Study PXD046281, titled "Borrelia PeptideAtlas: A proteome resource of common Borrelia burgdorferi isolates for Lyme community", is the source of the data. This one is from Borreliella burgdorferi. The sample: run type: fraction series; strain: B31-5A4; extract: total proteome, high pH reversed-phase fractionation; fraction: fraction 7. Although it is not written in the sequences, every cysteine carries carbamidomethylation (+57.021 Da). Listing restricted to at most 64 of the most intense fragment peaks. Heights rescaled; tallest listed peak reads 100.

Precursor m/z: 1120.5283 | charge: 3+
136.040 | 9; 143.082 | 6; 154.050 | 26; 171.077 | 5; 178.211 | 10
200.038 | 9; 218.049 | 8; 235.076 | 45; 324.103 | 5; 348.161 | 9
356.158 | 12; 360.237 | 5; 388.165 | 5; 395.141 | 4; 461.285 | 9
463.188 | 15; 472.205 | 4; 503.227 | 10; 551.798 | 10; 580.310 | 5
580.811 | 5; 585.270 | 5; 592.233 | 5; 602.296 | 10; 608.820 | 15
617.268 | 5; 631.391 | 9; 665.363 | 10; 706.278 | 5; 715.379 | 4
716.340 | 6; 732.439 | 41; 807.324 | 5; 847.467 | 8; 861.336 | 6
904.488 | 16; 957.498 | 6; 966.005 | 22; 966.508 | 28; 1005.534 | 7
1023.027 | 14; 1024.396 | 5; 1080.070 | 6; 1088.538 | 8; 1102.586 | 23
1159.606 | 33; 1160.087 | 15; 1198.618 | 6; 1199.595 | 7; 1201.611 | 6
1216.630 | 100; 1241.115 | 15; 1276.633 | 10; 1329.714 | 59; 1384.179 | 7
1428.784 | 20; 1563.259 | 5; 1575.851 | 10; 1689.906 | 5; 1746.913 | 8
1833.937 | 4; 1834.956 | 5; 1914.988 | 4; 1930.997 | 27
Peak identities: 1216.630 y13 | 1329.714 y14 | 235.076 b2 | 732.439 y7 | 1159.606 y12 | 966.508 y20 2+ isotope | 1930.997 y20 | 1102.586 y11 | 966.005 y20 2+ | 1428.784 y15 | 904.488 y9 | 463.188 b4 | 1241.115 y24 2+ | 608.820 y13 2+ | 1023.027 y21 2+ | 356.158 internal NPSG | 503.227 internal PSGNF | 1575.851 y16 | 1276.633 y25 2+ | 551.798 y11 2+ | 665.363 y14 2+ | 602.296 internal PSGNFV | 348.161 b3 | 631.391 y6 | 461.285 y4 | 1746.913 y18 | 847.467 y8 | 1199.595 y13-NH3 | 1005.534 y10 | 1384.179 y27 2+ | 957.498 y20-NH3 2+ | 1198.618 y13-H2O | 861.336 b8-NH3 | 1834.956 y19 isotope | 1024.396 b9-NH3 | 171.077 b2-CH4SO | 388.165 internal CIN | 324.103 internal YC | 360.237 y3 | 1689.906 y17 | 706.278 b6 | 580.811 y12 2+ isotope | 580.310 y12 2+ | 592.233 b5 | 807.324 b7 | 472.205 internal LDEN | 1833.937 y19 | 395.141 internal AYC
Potential peptides:
* SM(+15.99)LDENTAYCINPSGNFVIGGPTGDTGLTGRK isolated at M+1	probable, 90%
Modifications: oxidation on M2
Monoisotopic mass: 3357.5606 Da
Measured neutral mass: 3358.563 Da (M+1 peak)